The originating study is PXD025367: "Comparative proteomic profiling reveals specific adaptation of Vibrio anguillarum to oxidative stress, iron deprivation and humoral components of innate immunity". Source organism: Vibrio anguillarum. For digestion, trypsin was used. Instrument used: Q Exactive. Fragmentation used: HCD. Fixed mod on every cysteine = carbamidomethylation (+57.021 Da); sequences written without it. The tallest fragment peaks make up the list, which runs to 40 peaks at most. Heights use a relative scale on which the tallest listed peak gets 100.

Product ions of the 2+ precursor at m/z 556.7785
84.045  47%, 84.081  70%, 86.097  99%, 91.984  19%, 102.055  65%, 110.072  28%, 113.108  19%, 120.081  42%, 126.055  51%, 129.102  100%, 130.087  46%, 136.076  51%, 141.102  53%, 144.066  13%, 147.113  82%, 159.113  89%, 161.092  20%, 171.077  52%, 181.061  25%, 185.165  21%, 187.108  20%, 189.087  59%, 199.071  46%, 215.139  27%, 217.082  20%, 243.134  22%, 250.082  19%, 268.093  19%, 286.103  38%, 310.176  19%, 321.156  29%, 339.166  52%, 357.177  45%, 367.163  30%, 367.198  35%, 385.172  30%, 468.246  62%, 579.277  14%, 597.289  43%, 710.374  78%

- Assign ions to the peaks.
  147.11: y1+ +K, 310.18: y2+ +Y, 367.20: y3+ +G, 468.25: y4+ +T, 597.29: y5+ +E, 710.37: y6+ +L, 217.08: b2+ +ES, 129.10: y1-H2O+, 130.09: y1-NH3+, 579.28: y5-H2O+, 199.07: b2-H2O+, 286.10: b3-H2O+, 385.17: b4-H2O+, 102.06: a1+, 189.09: a2+, 159.11: int. SV-CO, 187.11: int. SV, 215.14: int. LE-CO, 243.13: int. LE, 84.05: imm(E-H2O), 84.08: imm(K-NH3), 86.10: imm(L/I), 136.08: imm(Y)

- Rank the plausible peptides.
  {"ESSVLETGYK": 0.99}

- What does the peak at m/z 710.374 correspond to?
  The peak at m/z 710.374 belongs to y6+, i.e. the last 6 residues (LETGYK), charge 1+.